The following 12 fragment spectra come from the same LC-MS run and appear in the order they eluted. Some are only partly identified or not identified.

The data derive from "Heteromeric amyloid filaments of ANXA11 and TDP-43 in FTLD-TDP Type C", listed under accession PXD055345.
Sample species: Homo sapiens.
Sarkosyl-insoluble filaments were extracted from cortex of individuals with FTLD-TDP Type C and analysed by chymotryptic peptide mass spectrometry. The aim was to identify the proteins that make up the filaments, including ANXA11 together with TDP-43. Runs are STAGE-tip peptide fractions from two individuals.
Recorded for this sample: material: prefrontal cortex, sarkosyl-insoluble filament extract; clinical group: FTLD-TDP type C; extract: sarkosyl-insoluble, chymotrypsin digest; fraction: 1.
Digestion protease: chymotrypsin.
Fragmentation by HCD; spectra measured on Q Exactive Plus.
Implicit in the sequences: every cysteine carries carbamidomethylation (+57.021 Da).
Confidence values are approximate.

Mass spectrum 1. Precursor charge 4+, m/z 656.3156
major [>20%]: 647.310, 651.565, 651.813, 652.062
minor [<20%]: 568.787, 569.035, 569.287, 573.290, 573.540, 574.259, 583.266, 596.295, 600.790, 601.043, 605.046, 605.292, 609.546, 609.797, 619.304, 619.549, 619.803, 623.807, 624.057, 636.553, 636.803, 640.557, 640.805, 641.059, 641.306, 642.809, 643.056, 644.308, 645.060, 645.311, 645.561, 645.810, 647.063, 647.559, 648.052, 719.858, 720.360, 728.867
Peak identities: 573.290 -> y19++++, 573.540 -> y19++++ M+1, 574.259 -> y9-H2O++, 583.266 -> y9++, 596.295 -> b16+++, 623.807 -> y21++++, 624.057 -> y21++++ M+1, 651.565 -> precursor-H2O++++, 651.813 -> precursor-NH3++++, 652.062 -> precursor-NH3++++ M+1, 719.858 -> b13-H2O++, 720.360 -> b13-NH3++, 728.867 -> b13++
Proposed peptide: ESDTRGRAKPSRDSSREERESW selected as M+1, low

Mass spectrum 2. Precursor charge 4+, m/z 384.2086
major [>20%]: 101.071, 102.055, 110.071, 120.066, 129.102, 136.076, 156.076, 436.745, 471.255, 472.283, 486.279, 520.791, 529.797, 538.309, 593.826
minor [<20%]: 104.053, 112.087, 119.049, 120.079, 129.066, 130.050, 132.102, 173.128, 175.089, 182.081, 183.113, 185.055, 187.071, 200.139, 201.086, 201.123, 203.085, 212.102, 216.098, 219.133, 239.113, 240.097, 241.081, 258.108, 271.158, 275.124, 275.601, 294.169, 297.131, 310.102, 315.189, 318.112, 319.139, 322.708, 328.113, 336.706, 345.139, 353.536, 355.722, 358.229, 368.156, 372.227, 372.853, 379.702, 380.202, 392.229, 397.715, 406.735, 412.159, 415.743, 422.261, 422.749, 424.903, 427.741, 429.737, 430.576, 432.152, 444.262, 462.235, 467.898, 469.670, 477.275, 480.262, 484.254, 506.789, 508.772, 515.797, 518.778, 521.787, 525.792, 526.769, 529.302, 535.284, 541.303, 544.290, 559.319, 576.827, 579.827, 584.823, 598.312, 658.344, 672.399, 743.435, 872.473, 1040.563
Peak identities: 101.071 -> immonium Q, 102.055 -> y1-H2O+, 110.071 -> immonium H, 112.087 -> immonium R-NH3, 120.066 -> y1+, 201.086 -> internal-AE, 201.123 -> y2-H2O+, 216.098 -> internal-SQ, 219.133 -> y2+, 240.097 -> internal-QE-H2O, 258.108 -> internal-QE, 271.158 -> b4-H2O++, 294.169 -> b2+, 336.706 -> b5++, 345.139 -> internal-SQE, 353.536 -> b9+++, 372.227 -> b6++, 379.702 -> precursor-H2O++++, 422.261 -> b3+, 427.741 -> b7-H2O++, 436.745 -> b7++, 477.275 -> b8-H2O++, 486.279 -> b8++, 520.791 -> b9-H2O++, 529.797 -> b9++, 541.303 -> b4-H2O+, 559.319 -> b4+, 584.823 -> b10-H2O++, 593.826 -> b10++, 658.344 -> b11++, 672.399 -> b5+, 743.435 -> b6+, 872.473 -> b7+, 1040.563 -> b9-H2O+
Proposed peptide: RHKHIAEVSQEVT, very high
Elemental formula: C65H108N22O21
Share of listed intensity explained: 52%
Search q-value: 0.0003

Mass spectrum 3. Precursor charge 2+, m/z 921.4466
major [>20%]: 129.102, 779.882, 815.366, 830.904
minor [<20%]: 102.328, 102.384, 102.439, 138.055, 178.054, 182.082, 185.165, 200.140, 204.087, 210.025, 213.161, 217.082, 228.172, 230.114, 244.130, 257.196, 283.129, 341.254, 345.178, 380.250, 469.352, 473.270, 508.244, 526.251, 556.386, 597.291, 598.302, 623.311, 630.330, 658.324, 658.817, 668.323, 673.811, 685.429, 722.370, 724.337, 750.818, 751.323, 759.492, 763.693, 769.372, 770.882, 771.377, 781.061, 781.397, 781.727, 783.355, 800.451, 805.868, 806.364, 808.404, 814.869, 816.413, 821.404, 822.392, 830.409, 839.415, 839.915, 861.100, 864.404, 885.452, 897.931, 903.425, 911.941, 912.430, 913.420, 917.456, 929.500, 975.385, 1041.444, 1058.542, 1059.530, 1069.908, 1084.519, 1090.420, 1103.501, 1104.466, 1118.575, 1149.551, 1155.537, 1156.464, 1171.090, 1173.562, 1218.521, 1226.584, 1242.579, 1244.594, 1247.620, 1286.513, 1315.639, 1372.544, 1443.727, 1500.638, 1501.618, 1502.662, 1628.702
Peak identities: 182.082 -> y1+, 185.165 -> a2+, 200.140 -> internal-AK, 213.161 -> b2+, 217.082 -> internal-SE, 228.172 -> internal-VK, 244.130 -> internal-KD, 257.196 -> internal-KK, 283.129 -> y2+, 341.254 -> b3+, 345.178 -> internal-KSE, 469.352 -> b4+, 473.270 -> internal-KKSE, 508.244 -> y4-H2O+, 526.251 -> y4+, 556.386 -> b5+, 597.291 -> y5+, 658.324 -> b12++, 668.323 -> y6+, 685.429 -> b6+, 722.370 -> b13++, 750.818 -> y13++, 751.323 -> y13++ M+1, 770.882 -> b14-H2O++, 771.377 -> b14-NH3++, 779.882 -> b14++, 783.355 -> y7+, 800.451 -> b7+, 805.868 -> y14-H2O++, 806.364 -> y14-NH3++, 814.869 -> y14++, 815.366 -> y14++ M+1, 821.404 -> b15-H2O++, 830.409 -> b15++, 830.904 -> b15++ M+1, 864.404 -> y15++, 911.941 -> precursor-H2O++, 912.430 -> precursor-NH3++, 929.500 -> b8+, 1041.444 -> y9+, 1058.542 -> b9+, 1155.537 -> b10-H2O+, 1156.464 -> y10+, 1173.562 -> b10+, 1226.584 -> b11-H2O+, 1244.594 -> b11+, 1315.639 -> b12+, 1372.544 -> y12+, 1443.727 -> b13+, 1500.638 -> y13+
Proposed peptide: IVKKSEDEEDAAKDTY selected as M+1, very high
Elemental formula: C78H125N19O32
Share of listed intensity explained: 58%
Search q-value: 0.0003

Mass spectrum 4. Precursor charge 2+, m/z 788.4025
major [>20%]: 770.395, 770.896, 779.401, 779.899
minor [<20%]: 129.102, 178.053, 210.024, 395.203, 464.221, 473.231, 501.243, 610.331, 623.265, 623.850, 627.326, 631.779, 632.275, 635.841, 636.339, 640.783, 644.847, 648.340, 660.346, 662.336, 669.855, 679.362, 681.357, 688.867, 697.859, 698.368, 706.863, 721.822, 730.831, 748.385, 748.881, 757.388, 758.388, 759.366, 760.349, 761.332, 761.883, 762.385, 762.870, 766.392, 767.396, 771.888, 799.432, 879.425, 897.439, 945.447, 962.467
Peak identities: 395.203 -> y3+, 473.231 -> y8-NH3++, 501.243 -> b5+, 635.841 -> y11-H2O++, 636.339 -> y11-NH3++, 644.847 -> y11++, 660.346 -> b12-H2O++, 662.336 -> y5-NH3+, 679.362 -> y5+, 688.867 -> b13-H2O++, 697.859 -> b13++, 779.401 -> precursor-H2O++, 779.899 -> precursor-NH3++, 879.425 -> b9-H2O+, 897.439 -> b9+, 945.447 -> y8-NH3+, 962.467 -> y8+
Proposed peptide: TADGRLPADQRRGY, high
Elemental formula: C65H106N24O22
Share of listed intensity explained: 61%
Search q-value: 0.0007

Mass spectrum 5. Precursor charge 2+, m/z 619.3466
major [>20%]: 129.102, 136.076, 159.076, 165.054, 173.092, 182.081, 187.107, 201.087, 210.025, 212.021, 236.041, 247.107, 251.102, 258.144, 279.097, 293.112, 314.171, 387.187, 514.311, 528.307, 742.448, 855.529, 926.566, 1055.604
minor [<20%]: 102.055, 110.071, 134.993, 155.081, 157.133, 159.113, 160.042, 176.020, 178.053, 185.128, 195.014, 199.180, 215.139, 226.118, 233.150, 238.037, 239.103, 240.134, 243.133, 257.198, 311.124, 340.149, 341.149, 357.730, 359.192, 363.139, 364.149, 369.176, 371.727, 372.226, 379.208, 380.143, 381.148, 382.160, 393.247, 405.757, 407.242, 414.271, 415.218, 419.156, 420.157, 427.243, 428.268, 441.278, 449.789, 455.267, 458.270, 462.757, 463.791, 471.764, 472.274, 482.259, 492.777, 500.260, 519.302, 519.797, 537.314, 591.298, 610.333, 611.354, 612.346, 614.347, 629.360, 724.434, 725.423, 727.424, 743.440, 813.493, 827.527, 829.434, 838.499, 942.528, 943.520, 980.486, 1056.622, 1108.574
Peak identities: 102.055 -> immonium E, 136.076 -> immonium Y, 182.081 -> y1+, 257.198 -> b2+, 293.112 -> y2-H2O+, 311.124 -> y2+, 314.171 -> internal-IAE, 364.149 -> y3-H2O+, 371.727 -> b6++, 372.226 -> b3+, 382.160 -> y3+, 428.268 -> b7++, 455.267 -> b8-NH3++, 463.791 -> b8++, 519.302 -> b9-H2O++, 519.797 -> b9-NH3++, 528.307 -> b9++, 610.333 -> precursor-NH3++, 611.354 -> b5-H2O+, 629.360 -> b5+, 724.434 -> b6-H2O+, 725.423 -> b6-NH3+, 742.448 -> b6+, 838.499 -> b7-NH3+, 855.529 -> b7+, 926.566 -> b8+, 980.486 -> y8+, 1055.604 -> b9+, 1108.574 -> y9+
Proposed peptide: KKDKEIIAEY selected as M+1, very high
Elemental formula: C56H93N13O18
Share of listed intensity explained: 37%
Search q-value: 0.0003

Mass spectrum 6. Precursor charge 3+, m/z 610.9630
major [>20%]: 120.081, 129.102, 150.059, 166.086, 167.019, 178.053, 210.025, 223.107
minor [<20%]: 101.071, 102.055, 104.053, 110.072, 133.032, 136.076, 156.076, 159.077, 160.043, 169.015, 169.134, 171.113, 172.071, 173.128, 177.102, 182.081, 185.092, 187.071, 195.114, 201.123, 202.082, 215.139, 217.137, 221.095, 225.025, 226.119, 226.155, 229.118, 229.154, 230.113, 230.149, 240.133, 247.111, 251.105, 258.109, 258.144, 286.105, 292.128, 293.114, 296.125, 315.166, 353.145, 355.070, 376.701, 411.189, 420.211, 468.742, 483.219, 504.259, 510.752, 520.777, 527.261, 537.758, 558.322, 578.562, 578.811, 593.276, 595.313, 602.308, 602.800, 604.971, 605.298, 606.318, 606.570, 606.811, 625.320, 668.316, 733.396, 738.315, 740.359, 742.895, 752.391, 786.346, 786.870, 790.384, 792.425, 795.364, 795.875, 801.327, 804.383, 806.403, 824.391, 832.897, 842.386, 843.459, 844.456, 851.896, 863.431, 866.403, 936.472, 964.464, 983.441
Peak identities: 101.071 -> immonium Q, 102.055 -> immonium E, 104.053 -> immonium M, 120.081 -> immonium F, 136.076 -> immonium Y, 166.086 -> y1+, 223.107 -> y2+, 230.149 -> a2+, 240.133 -> b2-H2O+, 258.144 -> b2+, 315.166 -> b3+, 602.308 -> y11-H2O++, 602.800 -> y11-NH3++, 625.320 -> b11++, 668.316 -> y12-NH3++, 738.315 -> b6+, 786.870 -> y14++, 795.875 -> b14-NH3++, 804.383 -> b14++, 806.403 -> y7+, 824.391 -> b15-NH3++, 832.897 -> b15++, 842.386 -> y15-H2O++, 863.431 -> y8+, 866.403 -> b7+, 964.464 -> y9+
Proposed peptide: KEGYMEKTGPKQTEGF selected as M+1, very high
Elemental formula: C80H124N20O27S
Share of listed intensity explained: 27%
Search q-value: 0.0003

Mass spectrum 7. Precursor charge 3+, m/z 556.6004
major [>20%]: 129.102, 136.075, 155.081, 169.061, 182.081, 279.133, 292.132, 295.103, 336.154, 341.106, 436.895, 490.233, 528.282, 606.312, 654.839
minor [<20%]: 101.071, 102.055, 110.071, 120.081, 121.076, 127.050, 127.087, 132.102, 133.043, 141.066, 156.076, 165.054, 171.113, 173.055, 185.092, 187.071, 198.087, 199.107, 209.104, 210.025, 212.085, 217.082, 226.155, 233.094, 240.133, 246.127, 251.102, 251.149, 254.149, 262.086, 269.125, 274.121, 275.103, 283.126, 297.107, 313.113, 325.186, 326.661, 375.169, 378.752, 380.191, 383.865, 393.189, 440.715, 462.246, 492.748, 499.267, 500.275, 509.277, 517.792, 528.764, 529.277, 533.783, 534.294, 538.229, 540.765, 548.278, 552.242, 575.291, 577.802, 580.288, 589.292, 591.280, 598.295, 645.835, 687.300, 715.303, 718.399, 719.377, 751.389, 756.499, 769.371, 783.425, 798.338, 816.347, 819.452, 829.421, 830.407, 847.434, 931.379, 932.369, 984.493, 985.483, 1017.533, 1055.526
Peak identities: 101.071 -> immonium Q, 102.055 -> a1+, 110.071 -> immonium H, 132.102 -> y1+, 133.043 -> immonium C(cam), 169.061 -> b2-H2O+, 187.071 -> b2+, 254.149 -> internal-PGV, 274.121 -> y2-H2O+, 292.132 -> y2+, 325.186 -> internal-PGVA, 341.106 -> b4-H2O+, 375.169 -> y3-H2O+, 462.246 -> internal-PGVAH, 490.233 -> y4+, 492.748 -> y8++, 577.802 -> y10++, 591.280 -> y5+, 606.312 -> y11++, 645.835 -> y12-H2O++, 654.839 -> y12++, 719.377 -> y6+, 769.371 -> y15++, 829.421 -> y7-H2O+, 830.407 -> y7-NH3+, 847.434 -> y7+, 984.493 -> y8+, 1055.526 -> y9+
Proposed peptide: EGGDPGVAHQKTPTCL selected as M+1, very high
Elemental formula: C69H111N21O25S
Share of listed intensity explained: 37%
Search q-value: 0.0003

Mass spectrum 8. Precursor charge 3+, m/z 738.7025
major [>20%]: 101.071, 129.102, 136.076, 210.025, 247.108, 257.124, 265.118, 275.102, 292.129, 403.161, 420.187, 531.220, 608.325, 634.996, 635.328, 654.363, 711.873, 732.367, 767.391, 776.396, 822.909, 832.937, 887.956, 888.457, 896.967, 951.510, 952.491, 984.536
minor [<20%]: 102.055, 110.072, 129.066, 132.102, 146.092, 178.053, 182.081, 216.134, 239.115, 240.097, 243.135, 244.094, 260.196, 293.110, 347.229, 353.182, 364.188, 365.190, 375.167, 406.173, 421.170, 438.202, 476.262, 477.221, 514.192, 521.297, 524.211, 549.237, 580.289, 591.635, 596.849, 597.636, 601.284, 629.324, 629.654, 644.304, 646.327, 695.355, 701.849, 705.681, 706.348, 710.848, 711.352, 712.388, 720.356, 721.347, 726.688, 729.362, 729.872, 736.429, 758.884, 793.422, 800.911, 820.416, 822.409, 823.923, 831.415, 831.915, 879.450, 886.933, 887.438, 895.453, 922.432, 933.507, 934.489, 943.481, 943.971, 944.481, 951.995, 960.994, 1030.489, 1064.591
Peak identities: 101.071 -> immonium Q, 102.055 -> a1+, 132.102 -> y1+, 136.076 -> immonium Y, 216.134 -> internal-KS, 243.135 -> internal-LE, 257.124 -> internal-QQ, 260.196 -> y2+, 265.118 -> a2+, 275.102 -> b2-H2O+, 292.129 -> internal-YQ, 293.110 -> b2+, 347.229 -> y3+, 403.161 -> b3-H2O+, 420.187 -> internal-YQQ, 421.170 -> b3+, 476.262 -> y9++, 521.297 -> y5+, 531.220 -> b4-H2O+, 549.237 -> b4+, 596.849 -> y11++, 608.325 -> y6+, 644.304 -> b5-H2O+, 654.363 -> y12++, 695.355 -> y18+++, 711.873 -> y13++, 732.367 -> precursor-H2O+++, 736.429 -> y7+, 767.391 -> y14-H2O++, 776.396 -> y14++, 823.923 -> y15-H2O++, 832.937 -> y15++, 887.956 -> y16-H2O++, 888.457 -> y16-NH3++, 896.967 -> y16++, 933.507 -> y9-H2O+, 934.489 -> y9-NH3+, 951.510 -> y9+, 951.995 -> y17-H2O++, 952.491 -> y17-NH3++, 960.994 -> y17++, 1064.591 -> y10+
Proposed peptide: EYQQLEDDKLSQKSSSSKL selected as M+1, very high
Elemental formula: C93H153N25O37
Share of listed intensity explained: 58%
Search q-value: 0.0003

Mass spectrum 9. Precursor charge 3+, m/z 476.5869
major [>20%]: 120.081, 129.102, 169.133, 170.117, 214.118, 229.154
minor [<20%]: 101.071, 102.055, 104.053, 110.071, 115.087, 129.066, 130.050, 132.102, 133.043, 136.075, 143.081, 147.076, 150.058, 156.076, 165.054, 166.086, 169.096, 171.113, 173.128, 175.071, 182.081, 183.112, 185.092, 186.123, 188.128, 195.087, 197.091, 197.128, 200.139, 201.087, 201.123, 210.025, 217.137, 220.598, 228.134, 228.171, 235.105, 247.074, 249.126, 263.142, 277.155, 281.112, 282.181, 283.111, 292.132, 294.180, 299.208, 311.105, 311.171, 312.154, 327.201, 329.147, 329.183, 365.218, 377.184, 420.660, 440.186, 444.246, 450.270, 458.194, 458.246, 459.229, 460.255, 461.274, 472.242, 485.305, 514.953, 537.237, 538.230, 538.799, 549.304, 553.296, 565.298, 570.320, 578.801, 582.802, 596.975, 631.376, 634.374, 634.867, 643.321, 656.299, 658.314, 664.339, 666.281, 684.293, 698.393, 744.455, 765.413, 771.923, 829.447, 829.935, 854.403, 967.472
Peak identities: 101.071 -> immonium Q, 102.055 -> a1+, 129.066 -> y1-H2O+, 130.050 -> y1-NH3+, 147.076 -> y1+, 220.598 -> b4-H2O++, 228.134 -> y2-H2O+, 440.186 -> b4-H2O+, 444.246 -> y4-NH3+, 458.194 -> b4+, 461.274 -> y4+, 537.237 -> b5-H2O+, 538.230 -> b5-NH3+, 582.802 -> b11-H2O++, 631.376 -> y6+, 656.299 -> a6+, 666.281 -> b6-H2O+, 684.293 -> b6+, 744.455 -> y7+, 854.403 -> b8+, 967.472 -> b9+
Proposed peptide: EGRDPELGLKSVQ, high
Elemental formula: C60H102N18O22
Share of listed intensity explained: 18%
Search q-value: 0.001

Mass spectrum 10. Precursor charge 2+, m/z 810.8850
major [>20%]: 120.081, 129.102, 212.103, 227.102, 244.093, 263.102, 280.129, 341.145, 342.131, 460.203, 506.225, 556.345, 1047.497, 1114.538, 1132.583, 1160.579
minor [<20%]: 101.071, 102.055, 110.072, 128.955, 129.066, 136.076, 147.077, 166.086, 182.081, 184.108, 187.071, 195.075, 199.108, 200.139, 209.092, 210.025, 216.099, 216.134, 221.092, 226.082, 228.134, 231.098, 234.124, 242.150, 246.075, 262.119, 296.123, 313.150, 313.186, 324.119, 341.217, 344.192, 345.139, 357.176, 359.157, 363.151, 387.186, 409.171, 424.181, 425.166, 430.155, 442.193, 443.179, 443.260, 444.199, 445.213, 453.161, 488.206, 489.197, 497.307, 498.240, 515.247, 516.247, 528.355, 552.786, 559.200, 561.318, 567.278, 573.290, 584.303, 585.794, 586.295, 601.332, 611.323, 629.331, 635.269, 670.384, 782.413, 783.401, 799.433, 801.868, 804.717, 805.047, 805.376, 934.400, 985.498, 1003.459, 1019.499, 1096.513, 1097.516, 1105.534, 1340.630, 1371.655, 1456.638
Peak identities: 101.071 -> immonium Q, 102.055 -> immonium E, 120.081 -> immonium F, 166.086 -> y1+, 199.108 -> b2-NH3+, 216.134 -> b2+, 262.119 -> y2-H2O+, 263.102 -> y2-NH3+, 280.129 -> y2+, 341.145 -> internal-PEN, 341.217 -> internal-QVI, 344.192 -> b3+, 357.176 -> internal-INE, 409.171 -> y3+, 430.155 -> internal-NEGE, 443.260 -> b4+, 489.197 -> y4-NH3+, 506.225 -> y4+, 556.345 -> b5+, 635.269 -> y5+, 670.384 -> b6+, 799.433 -> b7+, 801.868 -> precursor-NH3++, 985.498 -> b9+, 1097.516 -> b10-NH3+, 1114.538 -> b10+, 1340.630 -> b12+
Proposed peptide: SKQVINEGEEPENF selected as M+1, very high
Elemental formula: C69H106N18O27
Share of listed intensity explained: 37%
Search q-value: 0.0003

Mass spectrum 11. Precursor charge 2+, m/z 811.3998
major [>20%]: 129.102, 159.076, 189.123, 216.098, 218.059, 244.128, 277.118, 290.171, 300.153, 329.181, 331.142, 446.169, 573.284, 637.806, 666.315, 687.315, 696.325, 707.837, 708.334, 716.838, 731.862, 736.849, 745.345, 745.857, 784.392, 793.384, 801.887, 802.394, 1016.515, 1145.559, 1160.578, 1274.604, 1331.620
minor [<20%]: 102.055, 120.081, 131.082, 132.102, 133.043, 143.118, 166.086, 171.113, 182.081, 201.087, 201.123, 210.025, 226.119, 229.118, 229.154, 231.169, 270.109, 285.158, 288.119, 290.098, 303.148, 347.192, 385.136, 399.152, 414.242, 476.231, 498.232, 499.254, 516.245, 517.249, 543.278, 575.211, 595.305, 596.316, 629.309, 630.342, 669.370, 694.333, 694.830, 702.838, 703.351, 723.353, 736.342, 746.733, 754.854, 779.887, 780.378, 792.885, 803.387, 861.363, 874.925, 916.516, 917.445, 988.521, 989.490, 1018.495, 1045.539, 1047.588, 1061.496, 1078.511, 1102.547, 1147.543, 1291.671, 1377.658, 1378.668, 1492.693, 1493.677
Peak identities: 102.055 -> immonium E, 132.102 -> y1+, 171.113 -> y2-H2O+, 189.123 -> y2+, 216.098 -> internal-GTG, 226.119 -> b2-H2O+, 244.128 -> b2+, 270.109 -> internal-EGT-H2O, 288.119 -> internal-EGT, 290.171 -> y3+, 300.153 -> internal-DAL, 329.181 -> y4-H2O+, 347.192 -> y4+, 476.231 -> y5+, 543.278 -> b5+, 573.284 -> b10++, 637.806 -> b11++, 666.315 -> b12++, 707.837 -> b13-H2O++, 708.334 -> b13-H2O++ M+1, 716.838 -> b13++, 736.342 -> b14-H2O++, 736.849 -> b14-H2O++ M+1, 745.345 -> b14++, 801.887 -> precursor-H2O++, 802.394 -> precursor-H2O++ M+1, 917.445 -> b8+, 988.521 -> a9+, 1016.515 -> b9+, 1061.496 -> y10-NH3+, 1078.511 -> y10+, 1145.559 -> b10+, 1274.604 -> b11+, 1331.620 -> b12+, 1377.658 -> y13+, 1378.668 -> y13+ M+1, 1492.693 -> y14+
Proposed peptide: KDALDRSMVEEGTGL selected as M+1, very high
Elemental formula: C66H113N19O26S
Share of listed intensity explained: 44%
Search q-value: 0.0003

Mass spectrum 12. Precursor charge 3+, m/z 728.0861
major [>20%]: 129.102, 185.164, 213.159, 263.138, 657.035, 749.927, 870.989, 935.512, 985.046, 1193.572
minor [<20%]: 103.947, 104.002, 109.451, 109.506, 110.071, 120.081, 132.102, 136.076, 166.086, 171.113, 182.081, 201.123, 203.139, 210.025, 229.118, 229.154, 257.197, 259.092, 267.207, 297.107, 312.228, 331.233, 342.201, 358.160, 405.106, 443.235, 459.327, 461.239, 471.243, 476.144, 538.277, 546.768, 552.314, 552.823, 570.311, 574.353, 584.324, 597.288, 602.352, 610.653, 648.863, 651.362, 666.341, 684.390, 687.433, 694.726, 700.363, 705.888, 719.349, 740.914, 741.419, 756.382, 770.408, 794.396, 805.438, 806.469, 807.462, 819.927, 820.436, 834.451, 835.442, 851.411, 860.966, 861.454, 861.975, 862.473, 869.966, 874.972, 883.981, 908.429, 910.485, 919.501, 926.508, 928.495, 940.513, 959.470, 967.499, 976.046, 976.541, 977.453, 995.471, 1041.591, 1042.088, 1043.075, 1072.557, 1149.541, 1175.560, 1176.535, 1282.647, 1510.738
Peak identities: 132.102 -> y1+, 185.164 -> a2+, 201.123 -> internal-VE-CO, 203.139 -> y2+, 213.159 -> b2+, 229.118 -> internal-VE, 257.197 -> internal-KK, 259.092 -> internal-EE, 312.228 -> b3+, 331.233 -> y3+, 342.201 -> internal-LVE, 358.160 -> internal-VEE, 459.327 -> y4+, 471.243 -> internal-LVEE, 570.311 -> b5+, 574.353 -> y5+, 657.035 -> y17+++, 687.433 -> y6+, 694.726 -> y18+++, 741.419 -> y13-NH3++, 749.927 -> y13++, 806.469 -> y14++, 862.473 -> y15-NH3++, 870.989 -> y15++, 926.508 -> y16-H2O++, 935.512 -> y16++, 976.046 -> y17-H2O++, 976.541 -> y17-NH3++, 985.046 -> y17++, 1041.591 -> y18++, 1042.088 -> y18++ M+1
Proposed peptide: VLVEEIPRNQMGKIDKKAL selected as M+1, very high
Elemental formula: C96H169N27O28S
Share of listed intensity explained: 54%
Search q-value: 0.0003